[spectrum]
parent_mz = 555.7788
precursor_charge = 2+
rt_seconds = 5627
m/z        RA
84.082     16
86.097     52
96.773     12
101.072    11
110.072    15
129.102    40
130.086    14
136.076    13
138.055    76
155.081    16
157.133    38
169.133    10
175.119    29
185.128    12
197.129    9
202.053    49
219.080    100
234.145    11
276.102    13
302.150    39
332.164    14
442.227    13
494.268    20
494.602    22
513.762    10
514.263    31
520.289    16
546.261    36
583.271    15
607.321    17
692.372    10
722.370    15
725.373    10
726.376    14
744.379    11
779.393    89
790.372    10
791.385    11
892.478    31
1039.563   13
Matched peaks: 234.145 [y2 +SK], 583.271 [y4 +YE(+57.02)], 779.393 [y6 +PV], 892.478 [y7 +L], 219.080 [b2 +AM(+15.99)], 332.164 [b3 +L], 129.102 [y1-H2O], 130.086 [y1-NH3], 155.081 [b2-CH4SO], 84.082 [immonium K-NH3], 86.097 [immonium L/I], 136.076 [immonium Y]
First choice: AM(+15.99)LPVYE(+57.02)SK (prob. 75%); else none of these (prob. 25%)
Neutral mass: 1109.543 Da

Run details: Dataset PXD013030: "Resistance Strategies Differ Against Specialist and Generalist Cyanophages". The sample: organism: Synechococcus; treatment: cyanophage infection. The proteins underwent trypsin digestion. MS2 spectra: HCD, acquired on Q Exactive.